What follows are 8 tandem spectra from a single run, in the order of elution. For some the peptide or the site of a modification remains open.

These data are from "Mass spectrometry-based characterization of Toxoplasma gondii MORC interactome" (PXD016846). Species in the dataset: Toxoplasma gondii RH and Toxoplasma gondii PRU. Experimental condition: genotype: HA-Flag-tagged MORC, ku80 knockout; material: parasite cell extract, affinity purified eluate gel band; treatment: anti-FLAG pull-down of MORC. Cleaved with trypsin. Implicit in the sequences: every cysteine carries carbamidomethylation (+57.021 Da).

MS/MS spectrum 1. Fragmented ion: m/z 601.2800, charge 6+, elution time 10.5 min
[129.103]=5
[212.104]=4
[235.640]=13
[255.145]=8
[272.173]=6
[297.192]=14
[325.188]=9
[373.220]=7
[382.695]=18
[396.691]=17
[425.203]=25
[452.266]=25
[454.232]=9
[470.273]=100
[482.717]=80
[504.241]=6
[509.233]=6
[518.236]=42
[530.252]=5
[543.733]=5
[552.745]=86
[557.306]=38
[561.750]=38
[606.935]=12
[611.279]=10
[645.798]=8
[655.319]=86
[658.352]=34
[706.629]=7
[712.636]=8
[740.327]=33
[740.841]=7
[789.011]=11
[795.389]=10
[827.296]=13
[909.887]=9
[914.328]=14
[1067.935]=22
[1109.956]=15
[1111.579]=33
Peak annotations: internal-PGG at 212.104, y4^2 at 235.640, y2-NH3 at 255.145, y2 at 272.173, internal-PGGL at 325.188, y3 at 373.220, b8^2 at 396.691, b9^2 at 425.203, y4-H2O at 452.266, internal-PGGLE at 454.232, y4 at 470.273, b10^2 at 482.717, b11-H2O^2 at 509.233, b11^2 at 518.236, b12-H2O^2 at 552.745, y5 at 557.306, b12^2 at 561.750, b20^3 at 606.935, b13^2 at 611.279, b14-H2O^2 at 645.798, b7 at 655.319, y6 at 658.352, b17^2 at 740.327, b20^2 at 909.887, b24^2 at 1067.935, b25-NH3^2 at 1109.956, y11 at 1111.579
Sequences that fit:
  AGRPSADHGDASVSGGGHSN[Deamidated]GSGDTQKPGGLETSPTPR	90%
Precursor mass error: -0.4 ppm
Intensity explained: 86%
Residues the ladder does not order: A1-D7, S14-G17, H18-N20, G21-D24, T25-K27, P28-E32, P37-R38

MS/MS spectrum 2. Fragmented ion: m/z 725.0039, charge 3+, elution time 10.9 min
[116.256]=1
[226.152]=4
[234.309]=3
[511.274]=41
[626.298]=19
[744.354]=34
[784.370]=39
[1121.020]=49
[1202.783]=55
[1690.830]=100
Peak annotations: y5 at 511.274, y6 at 626.298, b6 at 744.354, y8 at 784.370
Sequences that fit:
  REELTDGQATSEASADAGHAR as its M+1 isotope	60%

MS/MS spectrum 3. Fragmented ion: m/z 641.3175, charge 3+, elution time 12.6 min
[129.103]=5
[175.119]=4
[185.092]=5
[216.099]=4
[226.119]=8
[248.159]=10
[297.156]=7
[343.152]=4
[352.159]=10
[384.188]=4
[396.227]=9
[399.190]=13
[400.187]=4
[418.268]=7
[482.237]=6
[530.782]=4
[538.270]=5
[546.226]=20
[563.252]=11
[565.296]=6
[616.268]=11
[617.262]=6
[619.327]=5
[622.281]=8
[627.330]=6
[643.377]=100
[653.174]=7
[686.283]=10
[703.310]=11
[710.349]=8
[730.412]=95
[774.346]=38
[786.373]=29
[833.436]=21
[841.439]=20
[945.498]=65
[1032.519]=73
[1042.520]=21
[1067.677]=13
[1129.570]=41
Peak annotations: y1-H2O at 129.103, internal-PS at 185.092, b2 at 216.099, internal-PQ at 226.119, y2 at 248.159, internal-PQA at 297.156, internal-SPQA at 384.188, internal-PQAV at 396.227, b4-NH3 at 399.190, y4 at 418.268, b5-NH3 at 546.226, b5 at 563.252, y11^2 at 565.296, b6-H2O at 616.268, b6-NH3 at 617.262, y6 at 643.377, b7-H2O at 703.310, y7 at 730.412, b8-H2O at 774.346, y8-NH3 at 841.439, y9 at 945.498, y10 at 1032.519, y11 at 1129.570
Sequences that fit:
  QSSLM[Oxidation]ASAPSSQSPQAVTK as its M+1 isotope	99%
Intensity explained: 77%
Residues the ladder does not order: Q1-S2, S3-M5, A6-A8, S11-Q12, P14-Q15, A16-V17, T18-K19

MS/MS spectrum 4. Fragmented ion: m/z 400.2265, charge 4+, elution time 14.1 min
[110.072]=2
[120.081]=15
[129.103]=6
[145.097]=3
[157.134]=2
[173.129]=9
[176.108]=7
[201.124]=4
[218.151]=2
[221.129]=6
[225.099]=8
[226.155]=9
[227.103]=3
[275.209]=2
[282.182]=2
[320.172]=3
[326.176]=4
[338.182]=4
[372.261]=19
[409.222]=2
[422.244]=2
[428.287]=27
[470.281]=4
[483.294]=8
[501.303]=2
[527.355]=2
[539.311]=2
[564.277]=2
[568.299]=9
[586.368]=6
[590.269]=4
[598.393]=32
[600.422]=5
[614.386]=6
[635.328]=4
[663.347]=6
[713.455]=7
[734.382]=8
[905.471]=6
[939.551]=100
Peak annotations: Imm-H at 110.072, Imm-F at 120.081, y1-H2O at 129.103, internal-LS-CO at 173.129, internal-LS at 201.124, a2 at 221.129, internal-SH at 225.099, internal-PK at 226.155, internal-PE at 227.103, y2 at 275.209, internal-LSH-H2O at 320.172, internal-LSH at 338.182, y3 at 372.261, internal-ALSH at 409.222, y8^2 at 470.281, y4-H2O at 483.294, y4 at 501.303, internal-PEVLE at 568.299, y5 at 614.386, y6 at 713.455, y8 at 939.551
Sequences that fit:
  FTALSHPEVLEPKK as its M+2 isotope	90%
Intensity explained: 65%
Residues the ladder does not order: F1-H6, P7-E8

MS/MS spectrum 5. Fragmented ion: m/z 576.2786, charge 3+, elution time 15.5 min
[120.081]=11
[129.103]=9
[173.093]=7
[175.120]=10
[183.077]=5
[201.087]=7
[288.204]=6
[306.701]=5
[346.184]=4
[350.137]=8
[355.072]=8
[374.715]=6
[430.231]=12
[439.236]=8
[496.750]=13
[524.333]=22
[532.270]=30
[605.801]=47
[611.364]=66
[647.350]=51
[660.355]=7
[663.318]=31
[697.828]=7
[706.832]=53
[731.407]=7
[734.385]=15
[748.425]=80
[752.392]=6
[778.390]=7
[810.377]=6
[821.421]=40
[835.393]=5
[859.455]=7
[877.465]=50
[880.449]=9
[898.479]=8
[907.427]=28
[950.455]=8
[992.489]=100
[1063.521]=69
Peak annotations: Imm-F at 120.081, a2 at 173.093, y1 at 175.120, b2-H2O at 183.077, b2 at 201.087, y2 at 288.204, internal-SDF at 350.137, y6^2 at 374.715, y7-H2O^2 at 430.231, y7^2 at 439.236, y8^2 at 496.750, y4 at 524.333, y9^2 at 532.270, y10^2 at 605.801, y5 at 611.364, y11^2 at 663.318, y12-H2O^2 at 697.828, y12^2 at 706.832, y6 at 748.425, y7-H2O at 859.455, y7 at 877.465, y8 at 992.489, y9 at 1063.521
Sequences that fit:
  EAISDFADEHSHVLR as its M+1 isotope	99%
Intensity explained: 75%
Residues the ladder does not order: E1-A2, H12-V13

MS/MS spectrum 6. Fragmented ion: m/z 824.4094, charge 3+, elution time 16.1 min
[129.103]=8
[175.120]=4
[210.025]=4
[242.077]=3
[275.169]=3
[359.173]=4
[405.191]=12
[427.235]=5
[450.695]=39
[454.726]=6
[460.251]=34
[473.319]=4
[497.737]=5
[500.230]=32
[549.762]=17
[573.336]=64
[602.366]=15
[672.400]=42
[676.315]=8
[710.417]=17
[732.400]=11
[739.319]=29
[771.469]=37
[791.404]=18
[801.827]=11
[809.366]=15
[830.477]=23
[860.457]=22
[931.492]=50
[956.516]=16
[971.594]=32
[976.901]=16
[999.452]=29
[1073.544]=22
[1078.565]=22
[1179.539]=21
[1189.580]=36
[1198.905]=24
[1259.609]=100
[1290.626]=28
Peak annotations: y1 at 175.120, internal-VCV at 359.173, b7^2 at 450.695, y4 at 473.319, b8^2 at 500.230, b9^2 at 549.762, y5 at 602.366, y7 at 830.477, b8 at 999.452, y9 at 1073.544, y11 at 1259.609
Sequences that fit:
  MRHDTVCVVLADQDLDEGKIR as its M+1 isotope	90%
Intensity explained: 33%
Residues the ladder does not order: M1-C7, A11-D12, Q13-D14, L15-D16, G18-I20

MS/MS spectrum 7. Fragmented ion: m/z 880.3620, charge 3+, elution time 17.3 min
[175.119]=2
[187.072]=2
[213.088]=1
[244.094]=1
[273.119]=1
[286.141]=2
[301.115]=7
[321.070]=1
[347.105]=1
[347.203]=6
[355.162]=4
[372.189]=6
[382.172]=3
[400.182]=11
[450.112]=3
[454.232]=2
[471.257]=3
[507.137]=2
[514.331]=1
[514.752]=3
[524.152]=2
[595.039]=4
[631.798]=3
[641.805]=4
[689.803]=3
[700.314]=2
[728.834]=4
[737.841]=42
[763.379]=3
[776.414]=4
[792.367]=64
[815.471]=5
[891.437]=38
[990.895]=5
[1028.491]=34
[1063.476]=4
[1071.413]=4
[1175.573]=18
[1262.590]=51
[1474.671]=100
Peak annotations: y1 at 175.119, internal-GE at 187.072, internal-PN[Deamidated] at 213.088, internal-GGE at 244.094, a4 at 273.119, internal-GEV at 286.141, b4 at 301.115, internal-CC at 321.070, internal-CEG at 347.105, y3 at 347.203, a5 at 372.189, b5-H2O at 382.172, b5 at 400.182, internal-CCE at 450.112, y9^2 at 514.752, y11^2 at 631.798, y13-H2O^2 at 728.834, y13^2 at 737.841, y7 at 792.367, y8 at 891.437, y17^2 at 990.895, y9 at 1028.491, y10 at 1175.573, y11 at 1262.590, y13 at 1474.671
Sequences that fit:
  GGGEVVCCEGCPN[Deamidated]SFHVGCLDTAR	90%
Precursor mass error: -1.0 ppm
Intensity explained: 90%
Residues the ladder does not order: G1-E4, V6-C7, C8-C11, P12-N13, G18-D21, T22-A23

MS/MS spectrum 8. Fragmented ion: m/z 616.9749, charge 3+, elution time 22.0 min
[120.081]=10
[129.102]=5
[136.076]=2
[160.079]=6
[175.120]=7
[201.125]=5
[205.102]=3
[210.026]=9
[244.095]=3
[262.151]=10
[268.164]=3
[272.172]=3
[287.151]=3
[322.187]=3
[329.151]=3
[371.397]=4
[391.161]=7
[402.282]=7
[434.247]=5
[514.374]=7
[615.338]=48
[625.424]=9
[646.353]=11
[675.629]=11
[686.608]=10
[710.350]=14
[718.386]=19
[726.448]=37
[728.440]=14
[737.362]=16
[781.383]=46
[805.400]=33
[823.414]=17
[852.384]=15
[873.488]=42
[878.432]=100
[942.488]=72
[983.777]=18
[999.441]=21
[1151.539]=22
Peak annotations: Imm-F at 120.081, y1 at 175.120, y2 at 262.151, internal-PAV at 268.164, y6 at 710.350, y7 at 781.383, b7-H2O at 805.400, b7 at 823.414, y8 at 878.432
Sequences that fit:
  TRFPFSSFPAVSFDSR as its M+1 isotope	90%
Intensity explained: 35%
Residues the ladder does not order: T1-S7, V11-D14